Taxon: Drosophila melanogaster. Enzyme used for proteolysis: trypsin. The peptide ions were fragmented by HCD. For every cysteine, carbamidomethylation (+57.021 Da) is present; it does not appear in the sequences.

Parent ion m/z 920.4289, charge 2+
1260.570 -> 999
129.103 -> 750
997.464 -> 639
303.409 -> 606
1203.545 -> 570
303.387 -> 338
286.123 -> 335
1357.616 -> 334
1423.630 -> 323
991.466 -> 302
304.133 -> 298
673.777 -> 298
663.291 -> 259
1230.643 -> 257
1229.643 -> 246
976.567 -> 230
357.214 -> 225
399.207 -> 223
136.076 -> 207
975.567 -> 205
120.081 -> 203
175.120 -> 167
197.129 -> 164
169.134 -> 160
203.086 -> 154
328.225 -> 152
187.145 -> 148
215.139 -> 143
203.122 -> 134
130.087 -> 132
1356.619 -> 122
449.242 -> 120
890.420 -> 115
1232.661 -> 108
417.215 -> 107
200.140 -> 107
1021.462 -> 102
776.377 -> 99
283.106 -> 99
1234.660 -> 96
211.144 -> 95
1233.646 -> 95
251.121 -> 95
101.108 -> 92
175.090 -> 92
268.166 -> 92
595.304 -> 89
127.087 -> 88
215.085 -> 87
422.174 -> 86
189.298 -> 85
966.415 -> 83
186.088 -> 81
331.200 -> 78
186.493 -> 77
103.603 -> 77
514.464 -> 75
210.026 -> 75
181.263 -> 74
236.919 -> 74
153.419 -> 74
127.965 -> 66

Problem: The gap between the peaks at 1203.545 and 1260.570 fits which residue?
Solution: gap=57.025; residue=glycine (G); residue mass=57.021

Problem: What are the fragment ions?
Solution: 175.120 -> y1, 663.291 -> y6, 776.377 -> y7, 890.420 -> y8, 991.466 -> y9, 1203.545 -> y11, 1260.570 -> y12, 1423.630 -> y13, 203.086 -> b2, 304.133 -> b3, 417.215 -> b4, 286.123 -> b3-H2O, 399.207 -> b4-H2O, 175.090 -> a2, 136.076 -> imm(Y)

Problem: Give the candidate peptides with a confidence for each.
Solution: AMTLYGPDTNLGEACAR (secure)

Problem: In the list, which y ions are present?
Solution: y1, y6, y7, y8, y9, y11, y12 and y13.

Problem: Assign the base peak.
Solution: Peak at m/z 1260.570, assigned y12: the last 12 residues (GPDTNLGEACAR), charge 1+.

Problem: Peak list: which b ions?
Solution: b2, b3 and b4.

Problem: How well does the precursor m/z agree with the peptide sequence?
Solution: By calculation the m/z is 920.4218, which means an error of +7.7 ppm.